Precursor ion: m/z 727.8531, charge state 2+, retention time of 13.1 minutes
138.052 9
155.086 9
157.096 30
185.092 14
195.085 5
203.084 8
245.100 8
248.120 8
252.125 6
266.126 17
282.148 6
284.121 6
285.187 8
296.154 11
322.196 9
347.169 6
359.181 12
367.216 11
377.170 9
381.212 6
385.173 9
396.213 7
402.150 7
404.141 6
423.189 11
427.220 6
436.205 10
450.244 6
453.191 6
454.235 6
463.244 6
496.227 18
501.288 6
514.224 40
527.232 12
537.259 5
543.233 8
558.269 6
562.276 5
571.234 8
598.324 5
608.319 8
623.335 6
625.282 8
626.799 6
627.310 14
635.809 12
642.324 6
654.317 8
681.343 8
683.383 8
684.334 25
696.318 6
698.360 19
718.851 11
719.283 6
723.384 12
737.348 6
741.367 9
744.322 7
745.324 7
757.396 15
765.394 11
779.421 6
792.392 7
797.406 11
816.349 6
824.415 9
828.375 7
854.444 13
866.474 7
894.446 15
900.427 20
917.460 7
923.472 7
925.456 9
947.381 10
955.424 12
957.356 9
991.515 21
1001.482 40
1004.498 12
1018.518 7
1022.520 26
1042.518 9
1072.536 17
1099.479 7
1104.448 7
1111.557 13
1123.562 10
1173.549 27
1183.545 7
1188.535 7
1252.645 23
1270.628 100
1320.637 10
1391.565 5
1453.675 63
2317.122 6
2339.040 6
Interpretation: SPPTATCVALHQTE
Reliability: almost certain
Close rivals: none
Mods: none
Calculated mass: 1453.6871 Da
Precursor error: +3.1 ppm
Bond coverage: 12 of 13
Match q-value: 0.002
Protein's organism: Homo sapiens
Precursor neutral mass: 1453.692 Da
Matched peaks: y3+ = 377.170 | y4+ = 514.224 | y5+ = 627.310 | y6+ = 698.360 | y7+ = 797.406 | y8+ = 900.427 | y9+ = 1001.482 | y10+ = 1072.536 | y11+ = 1173.549 | y12+ = 1270.628 | y12++ = 635.809 | y13++ = 684.334 | b2+ = 185.092 | b3+ = 282.148 | b5+ = 454.235 | b9+ = 828.375 | b13++ = 654.317 | y4-H2O+ = 496.227 | y6-NH3+ = 681.343 | y7-H2O+ = 779.421 | y12-H2O+ = 1252.645 | y12-H2O++ = 626.799 | b5-H2O+ = 436.205 | b6-H2O+ = 537.259 | b10-H2O+ = 923.472 | a2+ = 157.096 | p-H2O++ = 718.851 | int(CV) = 203.084 | int(HQ) = 266.126 | int(ALHQ) = 450.244

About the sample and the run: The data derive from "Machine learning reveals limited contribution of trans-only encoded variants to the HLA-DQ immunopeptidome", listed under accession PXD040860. Sampled organism(s): Homo sapiens. The sample: run type: fraction series; strain: IHW09052; material: HLA-homozygous B lymphoblastoid cells; medium: RPMI with 15% fetal bovine serum and sodium pyruvate; extract: HLA-DQ-bound peptides (SPVL3 antibody affinity eluate); fraction: RP-HPLC fraction 18. Measurement was carried out with no protease digestion. The mass spectrometer was TripleTOF 5600.